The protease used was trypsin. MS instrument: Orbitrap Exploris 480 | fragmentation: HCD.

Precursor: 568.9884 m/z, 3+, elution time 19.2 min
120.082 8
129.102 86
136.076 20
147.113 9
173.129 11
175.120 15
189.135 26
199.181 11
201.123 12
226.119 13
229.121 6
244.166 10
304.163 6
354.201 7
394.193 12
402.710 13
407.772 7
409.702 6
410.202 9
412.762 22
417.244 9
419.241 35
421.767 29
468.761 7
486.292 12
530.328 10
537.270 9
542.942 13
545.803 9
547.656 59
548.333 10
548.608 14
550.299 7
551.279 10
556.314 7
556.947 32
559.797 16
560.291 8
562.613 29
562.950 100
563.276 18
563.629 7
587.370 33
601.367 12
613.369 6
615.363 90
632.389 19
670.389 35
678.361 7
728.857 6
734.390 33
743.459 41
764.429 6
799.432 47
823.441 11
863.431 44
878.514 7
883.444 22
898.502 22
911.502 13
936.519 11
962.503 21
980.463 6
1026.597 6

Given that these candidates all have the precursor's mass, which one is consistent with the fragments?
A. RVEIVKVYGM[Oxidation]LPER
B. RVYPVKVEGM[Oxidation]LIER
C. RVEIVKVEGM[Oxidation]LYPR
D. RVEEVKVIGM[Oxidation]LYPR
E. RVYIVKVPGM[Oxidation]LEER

The answer is B.

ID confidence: very high
What each peak is:
615.363	b5+
547.656	prec-CH4SO+++
799.432	y7-CH4SO+
863.431	y7+
743.459	b6+
670.389	y6-CH4SO+
419.241	b3+
734.390	y6+
587.370	a5+
421.767	b7++
898.502	y8-CH4SO+
412.762	b7-H2O++
962.503	y8+
136.076	imm Y
175.120	y1+
486.292	b8++
530.328	y4+
417.244	y3+
545.803	y9++
304.163	y2+
613.369	y5-CH4SO+
1026.597	y9-CH4SO+